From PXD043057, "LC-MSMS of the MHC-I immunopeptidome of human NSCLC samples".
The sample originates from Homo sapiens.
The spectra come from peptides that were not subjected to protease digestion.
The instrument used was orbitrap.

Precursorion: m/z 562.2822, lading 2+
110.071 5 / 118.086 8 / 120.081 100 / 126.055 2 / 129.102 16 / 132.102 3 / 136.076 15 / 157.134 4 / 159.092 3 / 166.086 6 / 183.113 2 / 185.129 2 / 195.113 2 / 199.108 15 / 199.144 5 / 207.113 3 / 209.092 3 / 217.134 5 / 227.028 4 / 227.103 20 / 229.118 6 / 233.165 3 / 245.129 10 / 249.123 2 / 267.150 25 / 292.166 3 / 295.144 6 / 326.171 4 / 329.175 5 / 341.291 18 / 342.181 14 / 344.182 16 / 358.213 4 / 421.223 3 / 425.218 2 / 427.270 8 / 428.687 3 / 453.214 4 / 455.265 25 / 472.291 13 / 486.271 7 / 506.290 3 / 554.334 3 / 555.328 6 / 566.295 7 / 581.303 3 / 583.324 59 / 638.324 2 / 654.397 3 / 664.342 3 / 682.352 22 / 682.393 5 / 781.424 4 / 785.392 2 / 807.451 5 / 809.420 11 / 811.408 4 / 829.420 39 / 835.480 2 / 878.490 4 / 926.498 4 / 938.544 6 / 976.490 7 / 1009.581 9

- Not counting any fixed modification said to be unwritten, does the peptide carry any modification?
  The answer is no.

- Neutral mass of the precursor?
  Multiplying (m/z − 1.00728) by 2 gives a neutral mass of 1122.550 Da.

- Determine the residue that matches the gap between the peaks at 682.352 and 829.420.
  With a residue mass of 147.068, phenylalanine (F) matches the gap of 147.068.

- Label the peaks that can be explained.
  imm(F) (120.08); y1 (166.09); a2 (267.15); b2 (295.14); y5 (581.30); y6-H2O (664.34); y6 (682.35); y7-H2O (811.41); y7 (829.42); y8 (976.49)

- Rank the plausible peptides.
  FFFTARTSF (0.99)

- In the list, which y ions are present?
  y1, y5, y6, y7 and y8.

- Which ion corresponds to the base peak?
  The ion at m/z 120.081 is imm(F), corresponding to the immonium ion of phenylalanine.

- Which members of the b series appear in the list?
  b2.